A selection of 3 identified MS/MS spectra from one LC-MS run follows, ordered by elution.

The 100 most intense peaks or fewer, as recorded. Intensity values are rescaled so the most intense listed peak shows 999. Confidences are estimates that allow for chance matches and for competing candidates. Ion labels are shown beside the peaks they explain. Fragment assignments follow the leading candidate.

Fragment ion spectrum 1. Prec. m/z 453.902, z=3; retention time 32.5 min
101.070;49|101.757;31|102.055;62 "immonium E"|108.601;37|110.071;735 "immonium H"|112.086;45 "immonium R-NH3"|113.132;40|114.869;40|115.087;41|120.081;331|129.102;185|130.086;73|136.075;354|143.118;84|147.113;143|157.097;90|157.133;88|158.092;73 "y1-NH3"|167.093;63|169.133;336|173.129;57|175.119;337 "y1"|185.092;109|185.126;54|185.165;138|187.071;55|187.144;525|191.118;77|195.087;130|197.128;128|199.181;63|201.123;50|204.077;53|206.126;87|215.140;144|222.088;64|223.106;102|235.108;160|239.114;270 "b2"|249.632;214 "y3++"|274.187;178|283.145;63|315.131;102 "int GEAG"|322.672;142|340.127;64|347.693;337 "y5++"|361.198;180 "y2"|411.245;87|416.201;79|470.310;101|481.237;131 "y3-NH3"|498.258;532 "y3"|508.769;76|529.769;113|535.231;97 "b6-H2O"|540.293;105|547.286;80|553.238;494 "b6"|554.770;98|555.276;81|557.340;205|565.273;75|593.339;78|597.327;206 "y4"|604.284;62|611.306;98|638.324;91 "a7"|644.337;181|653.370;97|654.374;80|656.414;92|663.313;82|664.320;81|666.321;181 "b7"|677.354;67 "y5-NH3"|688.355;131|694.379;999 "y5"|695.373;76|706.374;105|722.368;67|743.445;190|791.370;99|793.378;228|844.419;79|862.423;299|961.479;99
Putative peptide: THGEAGIPVHWR (0.99)
Likely also present: YSVSPVVR (2+), giving y2 274.187, y4 470.310, y5 557.340, y6 656.414, y7 743.445

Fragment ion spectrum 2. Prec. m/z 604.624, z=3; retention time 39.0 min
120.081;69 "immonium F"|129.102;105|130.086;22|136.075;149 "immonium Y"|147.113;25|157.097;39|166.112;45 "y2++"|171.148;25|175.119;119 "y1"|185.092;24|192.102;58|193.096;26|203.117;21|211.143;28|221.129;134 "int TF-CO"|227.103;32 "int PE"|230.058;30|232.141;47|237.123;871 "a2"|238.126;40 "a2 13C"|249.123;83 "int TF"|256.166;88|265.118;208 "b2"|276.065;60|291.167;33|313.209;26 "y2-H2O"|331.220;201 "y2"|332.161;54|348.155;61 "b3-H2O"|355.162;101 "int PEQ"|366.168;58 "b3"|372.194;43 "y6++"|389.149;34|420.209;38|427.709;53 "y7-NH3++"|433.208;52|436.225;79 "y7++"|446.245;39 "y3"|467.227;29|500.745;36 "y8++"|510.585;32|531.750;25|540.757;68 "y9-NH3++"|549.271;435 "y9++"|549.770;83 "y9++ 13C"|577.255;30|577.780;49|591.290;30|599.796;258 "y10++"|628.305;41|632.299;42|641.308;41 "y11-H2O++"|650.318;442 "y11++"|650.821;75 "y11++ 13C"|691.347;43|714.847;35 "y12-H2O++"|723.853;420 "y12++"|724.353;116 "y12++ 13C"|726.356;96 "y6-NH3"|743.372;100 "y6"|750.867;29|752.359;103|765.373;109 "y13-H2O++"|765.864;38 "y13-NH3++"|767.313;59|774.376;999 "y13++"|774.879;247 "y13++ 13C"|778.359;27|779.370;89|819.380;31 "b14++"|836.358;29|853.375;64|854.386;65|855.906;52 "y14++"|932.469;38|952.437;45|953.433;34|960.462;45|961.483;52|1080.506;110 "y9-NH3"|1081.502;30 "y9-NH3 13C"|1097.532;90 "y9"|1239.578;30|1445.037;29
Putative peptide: TYTFTTPEQPAEDRR (0.99)

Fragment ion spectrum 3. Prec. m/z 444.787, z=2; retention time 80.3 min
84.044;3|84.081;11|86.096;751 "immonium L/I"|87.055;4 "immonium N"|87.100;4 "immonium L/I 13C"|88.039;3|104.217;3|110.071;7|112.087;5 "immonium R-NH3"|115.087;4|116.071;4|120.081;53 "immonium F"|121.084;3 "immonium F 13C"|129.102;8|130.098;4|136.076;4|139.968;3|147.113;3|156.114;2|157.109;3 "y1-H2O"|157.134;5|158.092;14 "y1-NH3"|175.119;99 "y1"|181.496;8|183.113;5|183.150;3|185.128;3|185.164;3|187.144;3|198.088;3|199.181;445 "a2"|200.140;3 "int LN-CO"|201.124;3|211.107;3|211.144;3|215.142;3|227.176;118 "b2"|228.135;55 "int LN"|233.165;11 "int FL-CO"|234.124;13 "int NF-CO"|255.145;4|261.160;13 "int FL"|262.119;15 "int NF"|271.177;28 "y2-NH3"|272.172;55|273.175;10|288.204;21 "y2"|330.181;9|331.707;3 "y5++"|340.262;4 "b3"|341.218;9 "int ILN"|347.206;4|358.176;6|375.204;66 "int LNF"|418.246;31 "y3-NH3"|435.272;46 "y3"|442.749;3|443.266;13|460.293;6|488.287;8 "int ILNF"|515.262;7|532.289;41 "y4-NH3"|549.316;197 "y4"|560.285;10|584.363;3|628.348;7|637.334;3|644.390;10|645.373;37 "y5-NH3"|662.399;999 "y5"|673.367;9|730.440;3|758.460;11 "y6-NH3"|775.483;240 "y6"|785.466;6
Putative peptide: IILNFLR (0.99)

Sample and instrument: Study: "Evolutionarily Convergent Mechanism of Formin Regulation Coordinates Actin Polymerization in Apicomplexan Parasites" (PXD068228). Sample: Toxoplasma gondii ME49. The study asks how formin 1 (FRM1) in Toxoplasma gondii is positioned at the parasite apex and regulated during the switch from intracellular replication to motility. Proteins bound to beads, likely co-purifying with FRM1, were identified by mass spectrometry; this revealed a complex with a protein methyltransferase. Sample details: strain: ME49; extract: in-gel tryptic digest. The proteins were cleaved with trypsin. For these measurements the instrument was Orbitrap Eclipse.